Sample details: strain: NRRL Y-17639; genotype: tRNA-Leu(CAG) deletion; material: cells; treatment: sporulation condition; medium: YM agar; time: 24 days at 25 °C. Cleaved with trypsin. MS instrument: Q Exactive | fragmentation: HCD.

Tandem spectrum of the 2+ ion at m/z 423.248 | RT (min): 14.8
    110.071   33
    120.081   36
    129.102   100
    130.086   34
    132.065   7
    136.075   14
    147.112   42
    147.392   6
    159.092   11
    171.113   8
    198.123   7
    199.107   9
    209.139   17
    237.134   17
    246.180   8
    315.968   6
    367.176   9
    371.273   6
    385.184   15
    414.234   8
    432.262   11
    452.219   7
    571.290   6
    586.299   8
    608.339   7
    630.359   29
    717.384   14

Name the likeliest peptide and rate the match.
KSPTWVK (99%)

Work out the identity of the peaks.
y1-H2O = 129.102 | y1-NH3 = 130.086 | y1 = 147.112 | imm(W) = 159.092 | b2-H2O = 198.123 | b2-NH3 = 199.107 | y2 = 246.180 | PTW-H2O internal = 367.176 | PTW internal = 385.184 | b4 = 414.234 | y3 = 432.262 | y5 = 630.359 | y6 = 717.384

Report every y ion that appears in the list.
y1, y2, y3, y5 and y6.

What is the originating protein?
Small ribosomal subunit protein uS9m (DASC09_023880, A0AAV5QJV5, Saccharomycopsis crataegensis), residues 302 to 308.